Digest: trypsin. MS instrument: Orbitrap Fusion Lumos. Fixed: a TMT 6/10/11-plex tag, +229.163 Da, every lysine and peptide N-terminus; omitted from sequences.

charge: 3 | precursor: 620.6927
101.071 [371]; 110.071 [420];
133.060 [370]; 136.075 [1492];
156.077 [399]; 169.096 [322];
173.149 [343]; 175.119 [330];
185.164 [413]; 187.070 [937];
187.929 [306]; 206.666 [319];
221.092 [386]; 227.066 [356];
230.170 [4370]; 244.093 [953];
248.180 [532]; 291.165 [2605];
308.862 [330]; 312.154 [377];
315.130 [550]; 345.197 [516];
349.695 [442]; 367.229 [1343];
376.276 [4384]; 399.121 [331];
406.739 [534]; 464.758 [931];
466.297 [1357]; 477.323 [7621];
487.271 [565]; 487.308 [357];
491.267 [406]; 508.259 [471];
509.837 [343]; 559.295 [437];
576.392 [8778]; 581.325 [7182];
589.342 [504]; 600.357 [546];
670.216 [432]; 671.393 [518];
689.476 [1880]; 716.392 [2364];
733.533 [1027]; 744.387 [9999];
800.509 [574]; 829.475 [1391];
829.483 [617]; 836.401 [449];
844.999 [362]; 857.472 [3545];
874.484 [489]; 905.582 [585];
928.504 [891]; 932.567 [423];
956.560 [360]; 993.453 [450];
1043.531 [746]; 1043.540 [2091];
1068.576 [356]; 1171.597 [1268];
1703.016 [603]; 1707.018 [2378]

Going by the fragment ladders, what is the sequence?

Precursor m/z 620.6927 at 3+ works out to 1859.056 Da neutral mass.

We read the y series from the C-terminus, starting from water plus a proton (19.018):
y1 376.276: +357.258 = K(+229.16)
y2 477.323: +101.047 = T
y3 576.392: +99.069 = V
y4 689.476: +113.084 = L/I
y6 932.567: +243.091 = a gap consistent with D + Q, or E + N, or G + W
Remainder from the last y ion to MH+: 927.50 = an unassigned stretch

b-ion series, N-terminus onward, starting at 1.007 (a proton):
b1 367.229: +366.222 = H with the terminal +229.16
b2 466.297: +99.068 = V
b3 581.325: +115.028 = D
b4 744.387: +163.062 = Y
b5 857.472: +113.085 = L/I
b6 928.504: +71.032 = A
b7 1043.540: +115.036 = D
b8 1171.597: +128.057 = Q

We match the spectrum to HVDYIADQIVTK, calculated mass 1859.056 Da. The ladders do not distinguish L from I.

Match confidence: high
Fragment matches:
y1	376.28
y2	477.32
y3	576.39
y4	689.48
y6	932.57
b1	367.23
b2	466.30
b3	581.33
b3++	291.17
b4	744.39
b5	857.47
b6	928.50
b6++	464.76
b7	1043.54
b8	1171.60
y5-NH3	800.51
a4	716.39
a5	829.48
int(AD)	187.07
int(DQ)	244.09
int(ADQ)	315.13
Imm-Q	101.07
Imm-H	110.07
Imm-Y	136.08
tag ion	230.17